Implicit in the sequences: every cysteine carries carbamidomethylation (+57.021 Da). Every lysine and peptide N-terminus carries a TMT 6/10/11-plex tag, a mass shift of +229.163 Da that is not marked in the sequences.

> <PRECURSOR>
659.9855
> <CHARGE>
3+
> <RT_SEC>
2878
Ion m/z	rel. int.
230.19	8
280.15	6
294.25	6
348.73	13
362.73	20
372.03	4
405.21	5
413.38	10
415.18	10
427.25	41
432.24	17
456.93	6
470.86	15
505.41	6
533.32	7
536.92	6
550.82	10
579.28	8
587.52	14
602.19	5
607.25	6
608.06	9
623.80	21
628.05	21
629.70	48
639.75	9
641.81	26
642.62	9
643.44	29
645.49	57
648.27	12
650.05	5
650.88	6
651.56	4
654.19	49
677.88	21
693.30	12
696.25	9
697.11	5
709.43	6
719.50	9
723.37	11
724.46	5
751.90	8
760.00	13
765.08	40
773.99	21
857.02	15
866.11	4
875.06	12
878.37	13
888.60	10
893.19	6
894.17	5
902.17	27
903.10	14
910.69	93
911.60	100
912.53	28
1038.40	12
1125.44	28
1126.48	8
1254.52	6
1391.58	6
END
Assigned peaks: 294.25 is b1 2+; 362.73 is b2 2+; 415.18 is y3-NH3; 427.25 is b3 2+; 432.24 is y3; 470.86 is b4 2+; 533.32 is y4; 550.82 is b5 2+; 579.28 is b6 2+; 587.52 is b1; 602.19 is b11 3+; 628.05 is y10 2+; 643.44 is b7 2+; 654.19 is p-H2O 3+; 693.30 is y5; 696.25 is y11 2+; 723.37 is b8 2+; 765.08 is b9-H2O 2+; 773.99 is b9 2+; 878.37 is y7; 1038.40 is y8; 1125.44 is y9; 1126.48 is y9 13C; 1254.52 is y10; 1391.58 is y11
Interpretation: KHESCGQCTPCR (prob. 0.99)
Theoretical neutral mass: 1976.9385 Da | Precursor mass error: -1.9 ppm | Backbone bonds with an ion: 10 of 11 | Protein match: NADH dehydrogenase [ubiquinone] flavoprotein 1, mitochondrial (Ndufv1, A0A8I6ALF5) | Protein's organism: Rattus norvegicus | Observed mass: 1976.935 Da | Specificity: one end was not made by the enzyme

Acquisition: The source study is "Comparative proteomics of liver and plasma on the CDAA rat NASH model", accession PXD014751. This one is from Rattus norvegicus. Conditions of this sample: strain: Han Wistar (RjHan:WI); time: 12 weeks on diet; diet: CDAA and CSAA animals mixed in one TMT plex. The peptides result from digestion with trypsin. Instrument: Orbitrap Fusion Lumos, CID. Fragments were measured at unit resolution, so match them within 0.5 m/z.